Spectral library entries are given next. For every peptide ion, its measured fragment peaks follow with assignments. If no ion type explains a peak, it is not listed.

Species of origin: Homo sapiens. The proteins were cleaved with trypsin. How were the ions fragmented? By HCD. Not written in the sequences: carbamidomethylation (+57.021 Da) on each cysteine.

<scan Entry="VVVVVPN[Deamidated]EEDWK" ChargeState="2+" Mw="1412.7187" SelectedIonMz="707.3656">
<mz>129.102 130.086 147.113 171.149 199.144 298.212 333.192 342.129 369.285 397.281 448.218 459.696 496.348 509.233 577.259 586.199 772.277 821.330 900.372 918.383 1017.451 1116.518 1215.587</mz>
<abundance>6 5 10 52 90 85 11 4 14 49 4 9 4 2 4 23 4 14 13 100 14 10 8</abundance>
<ion>"y1-H2O" "y1-NH3" "y1" "a2" "b2" "b3" "y2" "internal PN[Deamidated]E" "a4" "b4" "y3" "y7 2+" "b5" "y8 2+" "y4" "internal PN[Deamidated]EED" "internal PN[Deamidated]EEDW" "y6" "y7-H2O" "y7" "y8" "y9" "y10"</ion>
</scan>
Confidence: 0.99

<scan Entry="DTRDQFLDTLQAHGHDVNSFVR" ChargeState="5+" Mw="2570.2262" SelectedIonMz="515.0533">
<mz>189.087 195.087 201.123 217.081 229.117 257.160 373.181 421.258 488.206 501.240 508.287 565.944 584.285 584.784 588.274 616.266 619.807 622.330 674.827 683.835 721.390 735.336 740.367 746.315 763.335 790.899 836.429 839.908 848.413 973.477 1030.504</mz>
<abundance>47 11 12 38 26 10 12 20 42 31 34 9 32 40 27 100 30 67 27 30 44 49 42 26 98 9 43 10 27 25 47</abundance>
<ion>"a2" "internal HG" "internal LD-CO" "b2" "internal LD" "y2-NH3" "b3" "y3" "b4" "internal TRDQ" "y4" "y15 3+" "y10 2+" "y10 2+ isotope" "a5" "b5" "y11 2+" "y5" "y12-H2O 2+" "y12 2+" "y6" "a6" "y13 2+" "b6-NH3" "b6" "y14 2+" "y7" "y15-NH3 2+" "y15 2+" "y8" "y9"</ion>
</scan>
Confidence: 0.99

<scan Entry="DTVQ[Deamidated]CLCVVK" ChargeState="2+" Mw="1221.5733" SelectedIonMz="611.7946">
<mz>129.102 130.086 133.043 147.113 189.087 199.071 217.082 246.180 298.139 316.151 345.249 389.148 434.151 505.282 618.360 778.395 907.435 1006.503</mz>
<abundance>74 47 12 66 100 67 97 34 69 11 22 14 19 37 18 67 81 23</abundance>
<ion>"y1-H2O" "y1-NH3" "imm. C(cam)" "y1" "a2" "b2-H2O" "b2" "y2" "b3-H2O" "b3" "y3" "internal VQ[Deamidated]C" "internal CLC" "y4" "y5" "y6" "y7" "y8"</ion>
</scan>
Confidence: 0.99